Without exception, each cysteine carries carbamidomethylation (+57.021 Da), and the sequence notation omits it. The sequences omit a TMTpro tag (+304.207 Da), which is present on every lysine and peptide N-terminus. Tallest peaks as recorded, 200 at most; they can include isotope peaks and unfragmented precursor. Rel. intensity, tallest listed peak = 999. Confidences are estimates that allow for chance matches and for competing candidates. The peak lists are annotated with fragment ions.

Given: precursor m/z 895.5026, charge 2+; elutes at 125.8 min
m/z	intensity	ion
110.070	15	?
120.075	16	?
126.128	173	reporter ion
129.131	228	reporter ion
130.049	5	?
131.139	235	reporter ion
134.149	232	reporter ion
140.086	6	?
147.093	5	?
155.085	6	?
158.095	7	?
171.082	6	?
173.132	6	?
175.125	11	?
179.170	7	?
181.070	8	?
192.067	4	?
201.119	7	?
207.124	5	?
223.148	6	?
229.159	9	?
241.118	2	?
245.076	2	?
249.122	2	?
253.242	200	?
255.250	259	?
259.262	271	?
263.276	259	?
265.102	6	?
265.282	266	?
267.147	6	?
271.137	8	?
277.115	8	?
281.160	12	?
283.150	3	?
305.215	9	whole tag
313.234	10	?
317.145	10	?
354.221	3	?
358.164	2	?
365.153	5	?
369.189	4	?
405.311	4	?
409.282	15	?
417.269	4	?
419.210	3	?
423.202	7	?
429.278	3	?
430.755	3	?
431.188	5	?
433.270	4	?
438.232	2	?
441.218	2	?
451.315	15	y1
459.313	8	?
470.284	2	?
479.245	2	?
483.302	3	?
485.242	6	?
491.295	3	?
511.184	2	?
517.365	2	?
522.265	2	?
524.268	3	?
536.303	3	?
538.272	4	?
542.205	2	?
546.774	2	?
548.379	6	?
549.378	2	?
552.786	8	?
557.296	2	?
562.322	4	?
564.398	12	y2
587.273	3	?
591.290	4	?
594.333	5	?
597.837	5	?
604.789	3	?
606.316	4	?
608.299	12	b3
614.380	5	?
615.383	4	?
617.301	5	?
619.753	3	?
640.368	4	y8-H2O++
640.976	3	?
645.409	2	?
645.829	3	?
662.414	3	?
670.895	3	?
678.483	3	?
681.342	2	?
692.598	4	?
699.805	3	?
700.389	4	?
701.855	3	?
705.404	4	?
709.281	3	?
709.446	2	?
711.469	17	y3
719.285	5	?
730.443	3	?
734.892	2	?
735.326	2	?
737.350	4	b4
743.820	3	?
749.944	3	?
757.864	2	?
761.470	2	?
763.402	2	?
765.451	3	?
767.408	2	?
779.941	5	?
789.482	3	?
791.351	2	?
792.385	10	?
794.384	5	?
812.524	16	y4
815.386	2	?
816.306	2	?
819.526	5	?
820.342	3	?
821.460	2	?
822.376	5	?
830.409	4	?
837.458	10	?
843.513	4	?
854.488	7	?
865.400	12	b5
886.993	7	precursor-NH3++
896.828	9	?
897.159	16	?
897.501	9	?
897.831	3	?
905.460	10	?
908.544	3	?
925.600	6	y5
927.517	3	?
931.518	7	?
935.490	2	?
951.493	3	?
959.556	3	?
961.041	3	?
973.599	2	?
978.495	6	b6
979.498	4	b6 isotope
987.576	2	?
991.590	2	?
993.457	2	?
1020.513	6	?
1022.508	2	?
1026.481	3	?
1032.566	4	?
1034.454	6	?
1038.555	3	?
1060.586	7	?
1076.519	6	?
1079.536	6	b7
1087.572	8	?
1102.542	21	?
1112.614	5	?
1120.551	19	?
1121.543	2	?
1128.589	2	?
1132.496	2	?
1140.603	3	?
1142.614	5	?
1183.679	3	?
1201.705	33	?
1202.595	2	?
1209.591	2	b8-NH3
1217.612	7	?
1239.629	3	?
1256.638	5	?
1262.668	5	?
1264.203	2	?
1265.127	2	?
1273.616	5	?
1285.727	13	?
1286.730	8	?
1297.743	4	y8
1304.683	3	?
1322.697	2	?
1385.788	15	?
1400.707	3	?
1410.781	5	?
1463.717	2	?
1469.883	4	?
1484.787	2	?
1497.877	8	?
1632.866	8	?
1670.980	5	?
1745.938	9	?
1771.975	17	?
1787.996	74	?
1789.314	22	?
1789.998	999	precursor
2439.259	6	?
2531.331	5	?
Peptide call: GMDEQLTFLK
Conf.: 90%
Calculated mass: 1788.9941 Da | Precursor mass error: -1.9 ppm | Matched intensity: 47% | Cleavages seen: 8 of 9 | Measured neutral mass: 1788.991 Da

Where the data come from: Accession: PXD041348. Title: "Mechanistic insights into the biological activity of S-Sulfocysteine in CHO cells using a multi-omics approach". Sample source (organism): Cricetulus griseus. The proteins were cleaved with trypsin. Note that the instrument was timsTOF Pro.